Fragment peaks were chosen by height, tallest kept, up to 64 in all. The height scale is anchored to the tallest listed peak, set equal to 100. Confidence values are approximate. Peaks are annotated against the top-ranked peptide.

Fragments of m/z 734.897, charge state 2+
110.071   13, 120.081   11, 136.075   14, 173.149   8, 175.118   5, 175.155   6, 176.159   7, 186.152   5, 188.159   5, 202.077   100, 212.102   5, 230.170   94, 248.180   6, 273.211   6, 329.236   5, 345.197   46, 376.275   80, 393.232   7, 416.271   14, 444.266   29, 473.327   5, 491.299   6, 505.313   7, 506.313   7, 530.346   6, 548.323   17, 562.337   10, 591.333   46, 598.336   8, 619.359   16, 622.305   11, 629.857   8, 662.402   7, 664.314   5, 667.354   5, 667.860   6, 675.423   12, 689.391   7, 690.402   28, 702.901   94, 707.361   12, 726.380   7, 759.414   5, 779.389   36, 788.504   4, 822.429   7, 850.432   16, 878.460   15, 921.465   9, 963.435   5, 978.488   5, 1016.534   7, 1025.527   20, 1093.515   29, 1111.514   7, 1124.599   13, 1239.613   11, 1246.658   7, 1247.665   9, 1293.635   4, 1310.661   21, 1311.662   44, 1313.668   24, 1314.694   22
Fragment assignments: 376.275 [y1] | 491.299 [y2] | 548.323 [y3] | 619.359 [y4] | 779.389 [y5] | 878.460 [y6] | 1025.527 [y7] | 1124.599 [y8] | 345.197 [b1] | 444.266 [b2] | 591.333 [b3] | 690.402 [b4] | 850.432 [b5] | 921.465 [b6] | 978.488 [b7] | 1093.515 [b8] | 416.271 [a2] | 662.402 [a4] | 726.380 [p-NH3++] | 120.081 [imm(F)] | 230.170 [whole tag]
Candidate: [TMT6plex]-DVFVC[Carbamidomethyl]AGDK[TMT6plex] (0.99)
Chemical formula: C59[13C]8H107N13[15N]2O19S | Matched intensity: 49% | Bonds covered: 8 of 8 | Protein match: T9SS type B sorting domain-containing protein (EU348_08515, A0A411DLG8) | Order taken from the database: none

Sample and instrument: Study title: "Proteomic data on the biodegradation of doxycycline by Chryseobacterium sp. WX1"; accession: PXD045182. In terms of species, the sample is from Chryseobacterium sp. P567. Sample conditions: strain: WX1; material: cells; time: 24 h; medium: doxycycline degradation medium. enzyme=trypsin. Instrument and fragmentation method: Orbitrap Exploris 480, HCD.